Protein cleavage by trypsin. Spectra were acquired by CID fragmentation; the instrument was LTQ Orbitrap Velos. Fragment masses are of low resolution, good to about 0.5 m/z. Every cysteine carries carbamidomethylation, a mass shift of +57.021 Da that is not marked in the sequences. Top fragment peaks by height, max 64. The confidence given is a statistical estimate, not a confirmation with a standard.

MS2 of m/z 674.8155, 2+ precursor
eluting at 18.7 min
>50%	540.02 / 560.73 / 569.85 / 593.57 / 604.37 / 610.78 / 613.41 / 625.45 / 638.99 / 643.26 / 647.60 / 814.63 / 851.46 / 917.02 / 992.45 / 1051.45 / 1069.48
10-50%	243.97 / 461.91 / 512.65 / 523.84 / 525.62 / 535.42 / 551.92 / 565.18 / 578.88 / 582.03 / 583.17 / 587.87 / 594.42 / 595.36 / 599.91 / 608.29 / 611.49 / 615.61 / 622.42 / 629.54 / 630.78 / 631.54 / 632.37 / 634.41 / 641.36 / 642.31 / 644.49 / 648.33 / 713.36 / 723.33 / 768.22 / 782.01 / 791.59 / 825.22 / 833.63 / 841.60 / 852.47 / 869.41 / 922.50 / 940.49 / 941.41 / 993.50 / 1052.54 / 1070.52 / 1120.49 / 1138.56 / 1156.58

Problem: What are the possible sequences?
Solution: EVKPESAQAESSS
How sure: secure, 99%

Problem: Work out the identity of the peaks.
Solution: b10++ at 535.42 | y11-H2O++ at 551.92 | b5-H2O at 565.18 | b11++ at 578.88 | b5 at 583.17 | y6 at 608.29 | a7 at 713.36 | b8 at 869.41 | b9 at 940.49 | y10 at 992.45 | y10 isotope at 993.50 | b10 at 1069.48 | b10 isotope at 1070.52 | y11 at 1120.49 | b11 at 1156.58

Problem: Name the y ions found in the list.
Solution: y6, y10 and y11.